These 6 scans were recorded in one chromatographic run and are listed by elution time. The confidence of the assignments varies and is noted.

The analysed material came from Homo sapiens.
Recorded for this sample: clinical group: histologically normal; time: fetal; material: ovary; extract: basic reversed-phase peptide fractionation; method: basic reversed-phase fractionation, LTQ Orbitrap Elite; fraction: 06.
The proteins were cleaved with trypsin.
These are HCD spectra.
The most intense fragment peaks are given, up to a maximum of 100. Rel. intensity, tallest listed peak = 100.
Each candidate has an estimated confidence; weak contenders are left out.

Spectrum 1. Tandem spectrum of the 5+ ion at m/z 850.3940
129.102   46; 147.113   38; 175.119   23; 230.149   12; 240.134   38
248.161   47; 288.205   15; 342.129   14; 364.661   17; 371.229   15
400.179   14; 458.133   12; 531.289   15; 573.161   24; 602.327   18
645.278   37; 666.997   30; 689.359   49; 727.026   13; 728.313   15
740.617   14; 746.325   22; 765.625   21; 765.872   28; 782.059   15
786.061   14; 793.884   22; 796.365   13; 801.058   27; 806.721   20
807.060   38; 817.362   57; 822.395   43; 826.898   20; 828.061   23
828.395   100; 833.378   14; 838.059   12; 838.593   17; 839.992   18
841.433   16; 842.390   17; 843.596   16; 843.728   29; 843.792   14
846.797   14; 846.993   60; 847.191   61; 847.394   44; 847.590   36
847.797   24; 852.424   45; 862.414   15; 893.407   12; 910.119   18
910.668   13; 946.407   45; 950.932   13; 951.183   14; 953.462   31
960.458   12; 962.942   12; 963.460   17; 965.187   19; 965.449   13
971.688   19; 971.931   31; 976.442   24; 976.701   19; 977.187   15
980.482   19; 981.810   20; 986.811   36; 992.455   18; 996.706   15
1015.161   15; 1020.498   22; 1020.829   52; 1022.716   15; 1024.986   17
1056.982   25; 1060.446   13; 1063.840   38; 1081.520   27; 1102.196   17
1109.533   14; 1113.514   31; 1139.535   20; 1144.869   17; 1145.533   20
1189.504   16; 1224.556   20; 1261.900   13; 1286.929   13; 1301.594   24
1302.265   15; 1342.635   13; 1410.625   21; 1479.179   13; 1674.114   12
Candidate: RMQNDTAENETTEKEEKSESRQERYEIEETETVTK - 0.90
PTMs: none
Peak labels:
precursor-NH3^5 isotope	847.191
precursor-NH3^5	846.993
b7	817.362
y25+++ isotope	1020.829
y2	248.161
y1-H2O	129.102
b8	946.407
precursor-NH3^5 2nd isotope	847.394
y1	147.113
b5	645.278
precursor-NH3^5 3rd isotope	847.590
y24+++	986.811
y25+++	1020.498
b6	746.325
b30+++	1224.556
y22+++	910.119
b6-H2O++	364.661
b6-H2O	728.313
b7-H2O++	400.179
precursor-H2O^5	846.797
b9	1060.446
y2-H2O	230.149

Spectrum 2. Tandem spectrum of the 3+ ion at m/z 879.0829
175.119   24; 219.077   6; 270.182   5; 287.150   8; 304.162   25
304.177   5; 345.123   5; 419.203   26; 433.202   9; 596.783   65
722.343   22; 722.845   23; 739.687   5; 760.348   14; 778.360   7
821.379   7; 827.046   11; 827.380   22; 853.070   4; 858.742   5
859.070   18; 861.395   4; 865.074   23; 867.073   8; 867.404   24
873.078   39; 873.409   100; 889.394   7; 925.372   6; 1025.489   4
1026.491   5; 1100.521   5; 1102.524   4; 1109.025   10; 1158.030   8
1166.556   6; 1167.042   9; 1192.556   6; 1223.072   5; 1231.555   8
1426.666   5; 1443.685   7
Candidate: FRDGPPLRGSNMDFREPTEEER - 0.90
PTMs: none
Peak labels:
precursor-NH3+++	873.409
y9++	596.783
precursor-H2O+++	873.078
b3	419.203
y2	304.162
y1	175.119
b13++ isotope	722.845
b13++	722.343
y6	760.348
y19++	1109.025
y3	433.202
b20-NH3++	1158.030
b2-NH3	287.150
b13	1443.685
y7	889.394
y9	1192.556
b20++	1166.556
y19-NH3++	1100.521
y19+++	739.687
b2	304.177
b13-NH3	1426.666

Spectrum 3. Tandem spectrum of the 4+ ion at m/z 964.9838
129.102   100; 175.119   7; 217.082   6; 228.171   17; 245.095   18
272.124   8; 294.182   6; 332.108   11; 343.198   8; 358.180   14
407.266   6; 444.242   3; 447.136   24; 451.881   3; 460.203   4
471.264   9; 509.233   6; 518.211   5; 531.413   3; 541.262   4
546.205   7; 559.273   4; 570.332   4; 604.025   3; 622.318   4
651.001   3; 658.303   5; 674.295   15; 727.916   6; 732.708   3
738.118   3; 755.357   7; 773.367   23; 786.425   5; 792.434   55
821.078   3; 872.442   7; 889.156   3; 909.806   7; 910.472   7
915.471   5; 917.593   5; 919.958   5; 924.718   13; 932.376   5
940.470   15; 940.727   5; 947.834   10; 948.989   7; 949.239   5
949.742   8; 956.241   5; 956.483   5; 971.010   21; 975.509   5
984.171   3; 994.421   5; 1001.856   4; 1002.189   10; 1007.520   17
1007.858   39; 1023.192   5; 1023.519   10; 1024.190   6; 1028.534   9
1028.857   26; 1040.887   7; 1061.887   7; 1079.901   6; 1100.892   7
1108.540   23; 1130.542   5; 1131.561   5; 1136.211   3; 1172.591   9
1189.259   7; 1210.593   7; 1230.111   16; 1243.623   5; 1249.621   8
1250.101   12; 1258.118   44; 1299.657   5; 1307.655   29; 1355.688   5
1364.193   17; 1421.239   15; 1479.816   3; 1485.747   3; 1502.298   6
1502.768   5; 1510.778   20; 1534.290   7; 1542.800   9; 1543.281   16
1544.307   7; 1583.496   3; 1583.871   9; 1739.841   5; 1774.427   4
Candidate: VKDTDDVPM[Oxidation]ILVGNKC[Carbamidomethyl]DLEDERVVGKEQGQNLAR - 0.99
PTMs: oxidation on M9 and carbamidomethylation on C16
Peak labels:
y14++	792.434
y22++	1258.118
y23++	1307.655
y27+++	1028.857
DTDD internal	447.136
b7	773.367
y19++	1108.540
y17++	971.010
y27-CH4SO++	1510.778
PM[Oxidation] internal	245.095
b2	228.171
y24++	1364.193
b6	674.295
PM[Oxidation]I internal	358.180
DTD internal	332.108
y14	1583.871
y18++	1028.534
PM[Oxidation]IL internal	471.264
y20++	1172.591
y27++	1542.800
b3	343.198
y22-NH3++	1249.621
y32+++	1210.593
y28+++	1061.887
precursor-CH4SO++++	948.989
y1	175.119
y24+++	909.806
y27-NH3++	1534.290
b7-H2O	755.357
y13++	727.916
b9++	509.233
DT internal	217.082
y8	915.471
y7	786.425
precursor-CH4SO++++ isotope	949.239
b10	1130.542
b11	1243.623
y24-NH3++	1355.688
b5-H2O	541.262
b11++	622.318
b5	559.273
KDTD internal	460.203
PM[Oxidation]ILV internal	570.332
y26-NH3++	1485.747
b4	444.242

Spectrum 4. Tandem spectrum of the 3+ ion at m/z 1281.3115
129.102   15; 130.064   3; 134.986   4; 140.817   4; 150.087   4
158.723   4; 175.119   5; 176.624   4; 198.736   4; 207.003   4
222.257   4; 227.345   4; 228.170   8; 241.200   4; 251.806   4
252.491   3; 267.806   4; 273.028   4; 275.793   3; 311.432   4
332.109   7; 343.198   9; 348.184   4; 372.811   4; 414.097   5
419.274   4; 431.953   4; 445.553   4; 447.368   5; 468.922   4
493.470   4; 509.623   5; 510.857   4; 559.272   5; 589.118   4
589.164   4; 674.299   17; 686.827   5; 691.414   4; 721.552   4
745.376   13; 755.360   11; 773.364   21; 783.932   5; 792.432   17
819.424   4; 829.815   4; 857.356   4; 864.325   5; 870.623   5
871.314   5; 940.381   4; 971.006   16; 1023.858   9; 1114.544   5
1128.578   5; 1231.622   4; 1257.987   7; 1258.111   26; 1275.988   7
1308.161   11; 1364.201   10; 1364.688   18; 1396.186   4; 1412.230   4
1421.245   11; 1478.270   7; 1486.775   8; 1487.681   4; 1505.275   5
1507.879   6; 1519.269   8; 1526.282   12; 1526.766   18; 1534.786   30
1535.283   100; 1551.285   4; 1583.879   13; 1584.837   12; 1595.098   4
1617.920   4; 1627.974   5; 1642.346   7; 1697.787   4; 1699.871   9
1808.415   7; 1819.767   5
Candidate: VKDTDDVPMILVGN[Deamidated]KC[Carbamidomethyl]DLEDERVVGKEQGQNLAR - 0.45; VKDTDDVPMILVGNKC[Carbamidomethyl]DLEDERVVGKEQGQNLAR with an M+1 precursor - 0.40
Peak labels (best match):
y27++	1535.283
b7	773.364
y24++	1364.688
y27-NH3++	1526.766
b6	674.299
y14++	792.432
y17++	971.006
y14	1583.879
a7	745.376
y27-H2O++	1526.282
y28++	1584.837
y23++	1308.161
b7-H2O	755.360
y25++	1421.245
b3	343.198
y30++	1699.871
b2	228.170
y26++	1486.775
DTD internal	332.109
y29++	1642.346
y1	175.119
b5	559.272
y14-NH3++	783.932
b10	1114.544
y25-H2O++	1412.230

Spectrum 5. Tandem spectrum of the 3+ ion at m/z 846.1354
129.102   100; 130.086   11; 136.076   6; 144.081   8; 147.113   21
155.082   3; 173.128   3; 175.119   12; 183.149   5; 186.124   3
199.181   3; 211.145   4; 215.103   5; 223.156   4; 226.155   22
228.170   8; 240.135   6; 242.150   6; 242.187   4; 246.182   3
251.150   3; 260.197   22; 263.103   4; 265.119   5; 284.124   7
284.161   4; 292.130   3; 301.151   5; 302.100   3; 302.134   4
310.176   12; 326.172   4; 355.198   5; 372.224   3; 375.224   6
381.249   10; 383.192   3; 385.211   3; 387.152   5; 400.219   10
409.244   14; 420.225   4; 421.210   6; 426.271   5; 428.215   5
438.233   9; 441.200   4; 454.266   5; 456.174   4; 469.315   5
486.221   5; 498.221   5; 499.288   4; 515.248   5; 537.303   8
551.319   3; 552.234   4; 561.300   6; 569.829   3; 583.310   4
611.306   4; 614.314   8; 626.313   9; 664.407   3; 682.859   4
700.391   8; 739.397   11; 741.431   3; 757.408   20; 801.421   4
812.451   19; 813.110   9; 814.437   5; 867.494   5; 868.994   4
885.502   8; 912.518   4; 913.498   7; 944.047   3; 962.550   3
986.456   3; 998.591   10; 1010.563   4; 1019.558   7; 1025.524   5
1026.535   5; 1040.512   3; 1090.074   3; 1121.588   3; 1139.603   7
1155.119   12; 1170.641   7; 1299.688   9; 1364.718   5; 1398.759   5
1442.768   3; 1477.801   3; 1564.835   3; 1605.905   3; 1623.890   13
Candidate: VKGDVDVSLPKVEGDLKGPEVDIK - 0.99
PTMs: none
Peak labels:
y1-H2O	129.102
y2	260.197
y1	147.113
y7	757.408
y15++	812.451
y15	1623.890
y22++	1155.119
y7-H2O	739.397
y1-NH3	130.086
b4	400.219
y9	998.591
y23+++	813.110
y12	1299.688
PKVEGD internal	626.313
b6	614.314
b2	228.170
y6	700.391
y8	885.502
b9	913.498
GPE internal	284.124
y11	1170.641
y19++	1019.558
y3	375.224
SLPK internal	426.271
PKVE internal	454.266
GDVD internal	387.152
KGD internal	301.151
y13	1398.759
y8-H2O	867.494
PEV internal	326.172
y16++	868.994
b2-NH3	211.145
b5	499.288
y2-H2O	242.187
DVS internal	302.134
PEVD internal	441.200
y17++	912.518
b10	1010.563
b4-NH3	383.192
EGD internal	302.100
b11++	569.829
a4	372.224
y15-H2O	1605.905

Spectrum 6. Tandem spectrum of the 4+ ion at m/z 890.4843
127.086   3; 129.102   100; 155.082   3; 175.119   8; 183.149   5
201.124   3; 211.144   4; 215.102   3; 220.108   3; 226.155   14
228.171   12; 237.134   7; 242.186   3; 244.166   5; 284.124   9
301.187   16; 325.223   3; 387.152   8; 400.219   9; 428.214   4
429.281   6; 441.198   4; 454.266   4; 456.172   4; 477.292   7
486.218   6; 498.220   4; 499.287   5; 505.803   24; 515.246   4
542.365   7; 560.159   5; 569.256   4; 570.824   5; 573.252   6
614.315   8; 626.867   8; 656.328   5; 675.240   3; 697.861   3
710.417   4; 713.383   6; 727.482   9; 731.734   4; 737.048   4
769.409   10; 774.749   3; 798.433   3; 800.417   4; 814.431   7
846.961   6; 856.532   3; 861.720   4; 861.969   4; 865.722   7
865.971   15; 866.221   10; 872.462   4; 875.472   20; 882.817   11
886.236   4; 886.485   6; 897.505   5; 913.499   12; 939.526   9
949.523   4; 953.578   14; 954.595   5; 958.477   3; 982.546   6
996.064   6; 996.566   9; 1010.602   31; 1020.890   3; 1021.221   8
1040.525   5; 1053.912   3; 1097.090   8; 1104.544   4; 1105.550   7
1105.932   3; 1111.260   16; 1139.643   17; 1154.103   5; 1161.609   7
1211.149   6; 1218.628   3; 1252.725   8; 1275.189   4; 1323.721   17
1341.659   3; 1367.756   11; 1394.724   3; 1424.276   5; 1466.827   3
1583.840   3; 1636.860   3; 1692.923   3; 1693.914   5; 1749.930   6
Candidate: VKGDVDVSLPKVESDLKGPEVDIEGPEGKLKGPK - 0.99
PTMs: none
Peak labels:
y1-H2O	129.102
y10	1010.602
y10++	505.803
y17++	875.472
y25++	1323.721
y11	1139.643
y3	301.187
y32+++	1111.260
y33++++ isotope	865.971
y9	953.578
y2-H2O	226.155
b9	913.499
b2	228.171
y13	1367.756
y25+++	882.817
y33++++ 2nd isotope	866.221
b4	400.219
y7	727.482
y18++	939.526
GPE internal	284.124
y19++ isotope	996.566
GDVD internal	387.152
y12++	626.867
y29+++ isotope	1021.221
y21++	1097.090
y12	1252.725
b6	614.315
y33++++	865.722
y9++	477.292
y5	542.365
y22++	1161.609
b7	713.383
b19++	982.546
y16++	846.961
y4	429.281
precursor-NH3++++ isotope	886.485
y19++	996.064
y23++	1211.149
y17	1749.930
b5	499.287
b22++	1154.103
PKVESD internal	656.328
y16 isotope	1693.914
y2	244.166
b2-NH3	211.144
PEVD internal	441.198
b8	800.417
PKVE internal	454.266
precursor-NH3++++	886.236
y21+++	731.734
y27+++	949.523
y29+++	1020.890
GP internal	155.082
y15++	798.433
DV internal	215.102
b32+++	1105.932
y16	1692.923
LK internal	242.186
y8	856.532
y30+++	1053.912
SL internal	201.124
y14	1466.827
GP-CO internal	127.086
PKV internal	325.223
y22+++	774.749